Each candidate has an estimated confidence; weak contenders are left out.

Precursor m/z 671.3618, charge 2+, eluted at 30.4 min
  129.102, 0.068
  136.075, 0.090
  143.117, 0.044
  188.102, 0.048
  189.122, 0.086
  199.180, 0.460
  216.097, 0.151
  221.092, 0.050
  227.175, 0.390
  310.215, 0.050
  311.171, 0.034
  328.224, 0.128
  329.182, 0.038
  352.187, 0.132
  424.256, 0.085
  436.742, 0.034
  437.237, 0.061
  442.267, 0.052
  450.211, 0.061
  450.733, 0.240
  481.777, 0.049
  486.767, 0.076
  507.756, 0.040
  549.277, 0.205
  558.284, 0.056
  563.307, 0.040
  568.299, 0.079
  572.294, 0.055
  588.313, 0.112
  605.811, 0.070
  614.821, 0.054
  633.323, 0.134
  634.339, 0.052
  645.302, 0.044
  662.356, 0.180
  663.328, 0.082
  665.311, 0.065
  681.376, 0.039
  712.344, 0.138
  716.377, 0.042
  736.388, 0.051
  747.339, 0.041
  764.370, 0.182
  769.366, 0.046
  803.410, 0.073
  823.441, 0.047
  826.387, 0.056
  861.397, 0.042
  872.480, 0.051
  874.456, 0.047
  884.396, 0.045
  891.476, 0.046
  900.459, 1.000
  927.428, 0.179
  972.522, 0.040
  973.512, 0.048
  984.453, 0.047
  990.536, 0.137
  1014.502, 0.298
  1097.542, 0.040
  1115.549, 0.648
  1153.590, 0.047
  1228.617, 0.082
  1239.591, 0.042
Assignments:
m/z 189.122: y_2 +GL
m/z 352.187: y_3 +Y
m/z 588.313: y_5 +HV
m/z 716.377: y_6 +Q
m/z 803.410: y_7 +S
m/z 900.459: y_8 +P
m/z 450.733: y_8^2
m/z 1014.502: y_9 +N
m/z 507.756: y_9^2
m/z 1115.549: y_10 +T
m/z 558.284: y_10^2
m/z 1228.617: y_11 +L
m/z 614.821: y_11^2
m/z 227.175: b_2 +IL
m/z 328.224: b_3 +T
m/z 442.267: b_4 +N
m/z 891.476: b_8
m/z 990.536: b_9 +V
m/z 1153.590: b_10 +Y
m/z 605.811: b_11^2 +G
m/z 1097.542: y_10-H2O
m/z 549.277: y_10-H2O^2
m/z 310.215: b_3-H2O
m/z 424.256: b_4-H2O
m/z 736.388: b_7-H2O
m/z 874.456: b_8-NH3
m/z 437.237: b_8-H2O^2
m/z 972.522: b_9-H2O
m/z 973.512: b_9-NH3
m/z 486.767: b_9-H2O^2
m/z 568.299: b_10-H2O^2
m/z 199.180: a_2
m/z 662.356: precursor-H2O^2
m/z 188.102: int TN-CO
m/z 216.097: int TN
m/z 221.092: int YG
m/z 311.171: int LTN-H2O
m/z 329.182: int LTN
m/z 450.211: int PSQH
m/z 712.344: int PSQHVY
m/z 136.075: Imm-Y
Possible sequences:
- ILTNPSQHVYGL | near certain, 99%
Modified residues: none | Precursor mass error: +0.1 ppm | Bonds covered: 11 of 11 | Peptide ends: one end was not made by the enzyme | Residues whose order the peaks leave open: none

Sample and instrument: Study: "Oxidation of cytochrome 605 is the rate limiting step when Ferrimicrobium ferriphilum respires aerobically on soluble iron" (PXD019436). Taxonomy: Ferrimicrobium acidiphilum DSM 19497. The sample: strain: DSM 19497; material: cells. The proteins underwent trypsin digestion. Data were collected with HCD fragmentation on Orbitrap Fusion.